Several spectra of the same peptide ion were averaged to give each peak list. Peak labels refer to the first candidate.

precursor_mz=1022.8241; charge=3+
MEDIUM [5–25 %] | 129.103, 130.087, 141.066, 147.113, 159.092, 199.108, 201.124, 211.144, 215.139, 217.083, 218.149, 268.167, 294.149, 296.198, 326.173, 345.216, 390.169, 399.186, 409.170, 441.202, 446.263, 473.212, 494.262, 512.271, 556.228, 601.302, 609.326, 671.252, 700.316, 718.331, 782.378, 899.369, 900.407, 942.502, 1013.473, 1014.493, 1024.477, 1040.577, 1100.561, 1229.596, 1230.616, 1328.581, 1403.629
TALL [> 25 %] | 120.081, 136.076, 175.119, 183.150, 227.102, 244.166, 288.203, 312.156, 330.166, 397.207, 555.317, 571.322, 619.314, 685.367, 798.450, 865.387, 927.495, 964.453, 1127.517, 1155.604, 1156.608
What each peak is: F immonium 120.081, y(1)-H2O 129.103, y(1)-NH3 130.087, Y immonium 136.076, y(1) 147.113, W immonium 159.092, y(2) 244.166, y(3) 345.216, y(4) 446.263, y(5) 609.326, y(8) 942.502, y(10) 1100.561, b(12) 1328.581
Potential peptides: {"DGEWKNDLDSPAPLGELESASFVYTTPK": "90%"}
Elemental formula: C137H204N32O48; Monoisotopic mass: 3065.4506 Da; Explained intensity: 17%; Order not fixed by the main ion series: D1-A12, P13-E18, S19-A20, S21-V23

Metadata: This one is from Escherichia coli. Peptide fragmentation: HCD.